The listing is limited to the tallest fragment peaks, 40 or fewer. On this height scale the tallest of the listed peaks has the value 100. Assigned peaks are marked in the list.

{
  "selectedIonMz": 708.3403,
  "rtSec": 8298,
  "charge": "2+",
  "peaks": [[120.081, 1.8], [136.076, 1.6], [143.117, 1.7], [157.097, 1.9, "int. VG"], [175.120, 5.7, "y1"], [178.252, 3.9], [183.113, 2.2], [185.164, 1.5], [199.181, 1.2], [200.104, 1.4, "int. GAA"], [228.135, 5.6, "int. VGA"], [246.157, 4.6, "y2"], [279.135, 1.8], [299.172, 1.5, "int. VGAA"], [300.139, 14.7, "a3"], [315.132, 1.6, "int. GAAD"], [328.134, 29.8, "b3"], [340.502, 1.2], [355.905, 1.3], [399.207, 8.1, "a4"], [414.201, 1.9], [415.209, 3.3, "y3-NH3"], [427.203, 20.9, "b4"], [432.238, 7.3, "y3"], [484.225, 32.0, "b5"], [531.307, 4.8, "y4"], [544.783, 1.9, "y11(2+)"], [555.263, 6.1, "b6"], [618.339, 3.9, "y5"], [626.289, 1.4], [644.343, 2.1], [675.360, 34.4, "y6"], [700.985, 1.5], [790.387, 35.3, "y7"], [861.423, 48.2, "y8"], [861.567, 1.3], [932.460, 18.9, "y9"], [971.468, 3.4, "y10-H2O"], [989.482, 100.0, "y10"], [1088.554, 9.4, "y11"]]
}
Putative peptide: C[Pyro-carbamidomethyl]AIVGAADGSVWAR
Confidence: favoured, 70%

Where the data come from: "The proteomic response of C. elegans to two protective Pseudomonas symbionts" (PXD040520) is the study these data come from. In terms of species, the sample is from Caenorhabditis elegans. Proteolytic enzyme: trypsin. The instrument in this experiment was Orbitrap Fusion Lumos; ions were fragmented by HCD.